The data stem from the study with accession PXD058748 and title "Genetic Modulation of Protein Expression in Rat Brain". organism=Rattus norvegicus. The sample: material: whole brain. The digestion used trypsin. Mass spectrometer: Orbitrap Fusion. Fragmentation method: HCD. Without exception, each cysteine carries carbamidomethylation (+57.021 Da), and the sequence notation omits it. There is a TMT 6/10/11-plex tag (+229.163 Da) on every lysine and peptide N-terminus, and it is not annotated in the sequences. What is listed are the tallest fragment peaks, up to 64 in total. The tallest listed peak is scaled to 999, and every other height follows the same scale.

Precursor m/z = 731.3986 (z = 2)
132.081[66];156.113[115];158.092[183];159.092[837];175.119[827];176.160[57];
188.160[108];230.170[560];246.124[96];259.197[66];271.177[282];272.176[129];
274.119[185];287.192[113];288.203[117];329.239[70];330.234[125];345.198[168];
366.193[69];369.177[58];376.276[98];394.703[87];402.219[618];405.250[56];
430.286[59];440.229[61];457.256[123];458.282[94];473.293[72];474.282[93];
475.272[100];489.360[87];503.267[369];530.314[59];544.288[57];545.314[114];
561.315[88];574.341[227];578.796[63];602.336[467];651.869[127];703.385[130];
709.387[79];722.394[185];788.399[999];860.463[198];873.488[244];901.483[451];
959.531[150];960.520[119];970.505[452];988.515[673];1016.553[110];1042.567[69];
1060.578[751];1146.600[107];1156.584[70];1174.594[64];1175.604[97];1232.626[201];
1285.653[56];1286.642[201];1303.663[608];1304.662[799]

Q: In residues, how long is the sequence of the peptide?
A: Number of residues: 11.

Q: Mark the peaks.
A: 158.092 y1-NH3, 159.092 W immonium, 175.119 y1, 230.170 cleaved tag, 246.124 int SW-CO, 259.197 a1, 271.177 y2-NH3, 274.119 int SW, 287.192 b1, 288.203 y2, 402.219 b2, 457.256 y3-NH3, 474.282 y3, 475.272 a3, 503.267 b3, 544.288 y4-NH3, 561.315 y4, 574.341 a4, 602.336 b4, 722.394 precursor-H2O(2+), 788.399 b6, 860.463 y7, 873.488 a7, 901.483 b7, 959.531 y8, 960.520 a8, 970.505 b8-H2O, 988.515 b8, 1042.567 y9-H2O, 1060.578 y9, 1146.600 a9, 1156.584 b9-H2O, 1174.594 b9, 1175.604 y10

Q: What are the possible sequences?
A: GDTVEGLSWLR
Match probability: 0.99

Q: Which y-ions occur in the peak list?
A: y1, y2, y3, y4, y7, y8, y9 and y10.

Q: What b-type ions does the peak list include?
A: b1, b2, b3, b4, b6, b7, b8 and b9.

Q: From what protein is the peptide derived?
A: Putative hydroxypyruvate isomerase (Hyi, F1LZJ4), residues 254 to 264; it is shared, with other genes numbering 1.

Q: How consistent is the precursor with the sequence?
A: Calculation gives m/z 731.3986, hence an error of 0.0 ppm.